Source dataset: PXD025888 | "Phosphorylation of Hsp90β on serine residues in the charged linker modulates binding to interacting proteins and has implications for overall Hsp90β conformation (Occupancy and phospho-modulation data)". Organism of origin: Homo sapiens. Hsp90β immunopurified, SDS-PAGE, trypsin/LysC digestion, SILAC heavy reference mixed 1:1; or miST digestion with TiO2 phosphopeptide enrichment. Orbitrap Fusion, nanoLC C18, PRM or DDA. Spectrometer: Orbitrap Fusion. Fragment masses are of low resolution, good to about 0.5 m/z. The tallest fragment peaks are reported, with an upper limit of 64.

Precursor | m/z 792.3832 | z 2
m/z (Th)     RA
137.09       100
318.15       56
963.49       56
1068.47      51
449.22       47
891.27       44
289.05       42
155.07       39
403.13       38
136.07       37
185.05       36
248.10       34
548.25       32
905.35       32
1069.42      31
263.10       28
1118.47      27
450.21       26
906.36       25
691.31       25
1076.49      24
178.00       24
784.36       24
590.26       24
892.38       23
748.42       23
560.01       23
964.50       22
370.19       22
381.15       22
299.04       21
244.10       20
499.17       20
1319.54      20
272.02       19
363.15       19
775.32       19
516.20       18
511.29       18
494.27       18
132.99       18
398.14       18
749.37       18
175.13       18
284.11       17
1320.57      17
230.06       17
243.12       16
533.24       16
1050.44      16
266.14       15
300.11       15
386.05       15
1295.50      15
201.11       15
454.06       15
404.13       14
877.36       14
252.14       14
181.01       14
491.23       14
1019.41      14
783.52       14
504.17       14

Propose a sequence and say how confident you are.
1) C(cam)QNIYLTTGYAGSK(+8) 99%

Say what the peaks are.
155.07 [y1]; 299.04 [y3]; 370.19 [y4]; 533.24 [y5]; 590.26 [y6]; 691.31 [y7]; 905.35 [y9]; 1068.47 [y10]; 1295.50 [y12]; 289.05 [b2]; 403.13 [b3]; 516.20 [b4]; 137.09 [y1-H2O]; 272.02 [b2-NH3]; 386.05 [b3-NH3]; 499.17 [b4-NH3]; 775.32 [b6-NH3]; 132.99 [a1]; 783.52 [prec-H2O²⁺]; 136.07 [Y immonium]; 404.13 [b3 M+1]; 1069.42 [y10 M+1]

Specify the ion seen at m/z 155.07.
m/z: 155.07 | Ion: y1 | Description: the last residue (K), charge 1+

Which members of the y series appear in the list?
y1, y3, y4, y5, y6, y7, y9, y10 and y12.